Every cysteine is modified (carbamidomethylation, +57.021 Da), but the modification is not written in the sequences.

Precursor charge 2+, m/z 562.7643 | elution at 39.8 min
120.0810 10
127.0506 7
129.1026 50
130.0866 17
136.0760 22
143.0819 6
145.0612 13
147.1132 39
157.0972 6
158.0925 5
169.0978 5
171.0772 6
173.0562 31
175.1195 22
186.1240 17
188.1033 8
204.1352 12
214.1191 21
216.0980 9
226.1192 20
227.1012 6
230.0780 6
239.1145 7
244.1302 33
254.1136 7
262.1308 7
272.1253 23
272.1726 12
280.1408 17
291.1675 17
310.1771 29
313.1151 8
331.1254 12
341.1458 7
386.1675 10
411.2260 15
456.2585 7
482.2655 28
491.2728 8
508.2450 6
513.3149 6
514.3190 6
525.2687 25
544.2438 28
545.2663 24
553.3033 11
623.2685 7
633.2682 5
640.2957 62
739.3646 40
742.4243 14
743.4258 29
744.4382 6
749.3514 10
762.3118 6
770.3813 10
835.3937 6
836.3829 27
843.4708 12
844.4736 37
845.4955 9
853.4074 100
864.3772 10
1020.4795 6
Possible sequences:
1. DGVNVDNTYK 0.99
Modified residues: none
Calculated mass: 1123.5146 Da
Intensity explained: 60%
Bonds covered: 8 of 9
Residues the ladder does not order: D1-G2
Ion assignments:
- y1-H2O, 129.1026
- y1-NH3, 130.0866
- Imm-Y, 136.0760
- a2, 145.0612
- y1, 147.1132
- internal GV, 157.0972
- b2, 173.0562
- internal VN-CO, 186.1240
- internal NT-CO, 188.1033
- internal VN, 214.1191
- internal NT, 216.0980
- internal DN, 230.0780
- a3, 244.1302
- b3-H2O, 254.1136
- b3, 272.1253
- y2, 310.1771
- internal DNT-H2O, 313.1151
- internal DNT, 331.1254
- b4, 386.1675
- y3, 411.2260
- y4-NH3, 508.2450
- y4, 525.2687
- y5-NH3, 623.2685
- y5, 640.2957
- y6, 739.3646
- y7-H2O, 835.3937
- y7-NH3, 836.3829
- y7, 853.4074

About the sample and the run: Species of origin: Bombyx mori. Sample conditions: material: whole animal; time: pupa, day 3 post-pupation; stage: pupa. Digested with trypsin. The measurements used Orbitrap Exploris 480 as the mass spectrometer and HCD for fragmentation.